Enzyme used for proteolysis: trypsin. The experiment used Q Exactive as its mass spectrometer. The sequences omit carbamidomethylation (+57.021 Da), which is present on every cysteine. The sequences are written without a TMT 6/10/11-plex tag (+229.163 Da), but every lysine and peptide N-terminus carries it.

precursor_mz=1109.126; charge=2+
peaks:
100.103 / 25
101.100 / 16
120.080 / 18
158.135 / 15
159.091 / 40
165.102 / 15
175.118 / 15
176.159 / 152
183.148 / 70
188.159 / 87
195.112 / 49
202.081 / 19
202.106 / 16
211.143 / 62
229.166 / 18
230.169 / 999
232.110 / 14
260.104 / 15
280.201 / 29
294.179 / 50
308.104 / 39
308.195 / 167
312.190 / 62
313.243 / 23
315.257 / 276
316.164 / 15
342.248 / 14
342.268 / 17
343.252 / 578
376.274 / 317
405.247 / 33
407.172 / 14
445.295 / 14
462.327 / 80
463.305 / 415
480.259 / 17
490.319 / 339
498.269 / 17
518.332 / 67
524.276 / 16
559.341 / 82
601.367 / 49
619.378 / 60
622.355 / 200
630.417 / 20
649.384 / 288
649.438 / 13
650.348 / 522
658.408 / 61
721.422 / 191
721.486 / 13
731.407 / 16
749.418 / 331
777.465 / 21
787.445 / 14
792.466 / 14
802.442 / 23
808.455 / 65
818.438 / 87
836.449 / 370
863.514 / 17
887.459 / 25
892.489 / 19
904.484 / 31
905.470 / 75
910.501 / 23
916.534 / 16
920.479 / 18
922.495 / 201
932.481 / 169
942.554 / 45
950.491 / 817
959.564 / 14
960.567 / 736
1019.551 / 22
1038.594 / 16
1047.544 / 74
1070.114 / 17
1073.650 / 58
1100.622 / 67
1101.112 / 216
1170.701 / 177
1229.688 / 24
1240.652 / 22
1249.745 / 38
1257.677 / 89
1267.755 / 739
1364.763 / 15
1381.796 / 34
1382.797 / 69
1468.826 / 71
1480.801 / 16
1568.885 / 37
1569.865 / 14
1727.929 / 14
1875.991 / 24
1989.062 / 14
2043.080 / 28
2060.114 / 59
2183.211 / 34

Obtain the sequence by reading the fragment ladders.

The neutral mass of the precursor (m/z 1109.126, 2+) is 2216.237 Da.

The y series is read from the C-terminus and starts from water plus a proton (19.018):
y1 376.274: +357.256 = K(+229.16)
y2 463.305: +87.031 = S
y3 649.384: +186.079 = W
y5 863.514: +214.130 = possibly L/I + T (order not shown)
y6 960.567: +97.053 = P
y7 1073.650: +113.083 = L/I
y8 1170.701: +97.051 = P
y9 1267.755: +97.054 = P
y10 1381.796: +114.041 = N
y11 1468.826: +87.030 = S
y13 1727.929: +259.103 = possibly C(+57.02) + V, or M + Q (order not shown)
Step from the final y ion to the whole peptide (MH+): 489.32 = possibly F + L/I, after taking off the terminal +229.16 (order not shown)

b series, read from the N-terminus, beginning at a proton (1.007):
b1 343.252: +342.245 = L/I with the terminal +229.16
b2 490.319: +147.067 = F
b3 650.348: +160.029 = C(+57.02)
b4 749.418: +99.070 = V
b5 836.449: +87.031 = S
b6 950.491: +114.042 = N
b7 1047.544: +97.053 = P
b9 1257.677: +210.133 = possibly L/I + P (order not shown)

From these steps alone: LFCVSNPPLP(214.130 Da)WSK. L is written for L/I.

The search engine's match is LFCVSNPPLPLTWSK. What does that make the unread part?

214.130: LT, 214.132 by calculation
Its calculated mass is 2216.243 Da, and the precursor gives 2216.237.

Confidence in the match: 99%
Fragment assignments:
376.274	y1
463.305	y2
649.384	y3
863.514	y5
960.567	y6
1073.650	y7
1170.701	y8
1267.755	y9
1381.796	y10
1468.826	y11
1727.929	y13
343.252	b1
490.319	b2
650.348	b3
749.418	b4
836.449	b5
950.491	b6
1047.544	b7
1257.677	b9
445.295	y2-18
942.554	y6-18
1249.745	y9-18
1364.763	y10-17
731.407	b4-18
818.438	b5-18
932.481	b6-18
1240.652	b9-17
315.257	a1
462.327	a2
622.355	a3
721.422	a4
808.455	a5
922.495	a6
1019.551	a7
1229.688	a9
183.148	internal PL-28
195.112	internal PP
202.081	internal SN
211.143	internal PL
232.110	internal CV-28
260.104	internal CV
294.179	internal PLT-18
308.104	internal FC
308.195	internal PPL
312.190	internal PLT
405.247	internal PPLP
407.172	internal FCV
498.269	internal PLTW
518.332	internal PPLPL
619.378	internal PPLPLT
120.080	imm(F)
159.091	imm(W)
230.169	cleaved tag